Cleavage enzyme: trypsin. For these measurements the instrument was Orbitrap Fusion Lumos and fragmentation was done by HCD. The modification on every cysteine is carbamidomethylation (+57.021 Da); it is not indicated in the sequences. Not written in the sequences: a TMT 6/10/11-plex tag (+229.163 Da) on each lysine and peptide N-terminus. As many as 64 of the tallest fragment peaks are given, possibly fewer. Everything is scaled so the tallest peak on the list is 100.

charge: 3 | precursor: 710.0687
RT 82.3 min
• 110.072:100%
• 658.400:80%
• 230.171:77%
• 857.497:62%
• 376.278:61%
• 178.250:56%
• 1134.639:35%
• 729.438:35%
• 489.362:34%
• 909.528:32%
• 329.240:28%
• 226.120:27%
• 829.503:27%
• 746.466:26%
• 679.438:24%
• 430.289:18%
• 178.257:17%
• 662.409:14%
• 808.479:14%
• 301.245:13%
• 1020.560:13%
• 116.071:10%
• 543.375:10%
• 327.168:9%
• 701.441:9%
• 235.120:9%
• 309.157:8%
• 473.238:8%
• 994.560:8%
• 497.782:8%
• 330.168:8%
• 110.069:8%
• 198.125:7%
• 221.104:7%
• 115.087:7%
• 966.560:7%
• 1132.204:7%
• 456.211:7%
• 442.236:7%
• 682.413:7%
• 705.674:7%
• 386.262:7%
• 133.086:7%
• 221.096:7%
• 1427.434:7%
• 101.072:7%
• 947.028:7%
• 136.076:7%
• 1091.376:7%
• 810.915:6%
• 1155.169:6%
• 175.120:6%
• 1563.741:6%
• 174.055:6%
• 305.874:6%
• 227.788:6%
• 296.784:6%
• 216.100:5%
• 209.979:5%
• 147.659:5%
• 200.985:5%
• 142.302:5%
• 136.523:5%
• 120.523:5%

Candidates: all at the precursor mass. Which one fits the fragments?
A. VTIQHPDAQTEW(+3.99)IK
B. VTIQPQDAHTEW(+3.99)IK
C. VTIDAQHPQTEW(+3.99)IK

It's C: VTIDAQHPQTEW(+3.99)IK. How many b and y ions does each candidate match? 9 for A, 8 for B and 14 for C.

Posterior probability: 0.90
Peak assignments: imm Q 101.072, imm H 110.072, internal PQ-CO 198.125, internal PQ 226.120, intact tag 230.171, internal HP 235.120, a1 301.245, internal PQT-H2O 309.157, internal PQT 327.168, b1 329.240, internal TID 330.168, y1 376.278, b2 430.289, internal PQTE 456.211, y2 489.362, b7^2 497.782, b3 543.375, b4 658.400, y3-NH3 662.409, y3 679.438, a5 701.441, b5 729.438, y4 808.479, a6 829.503, b6 857.497, y5 909.528, a7 966.560, b7 994.560, y6-NH3 1020.560, y7 1134.639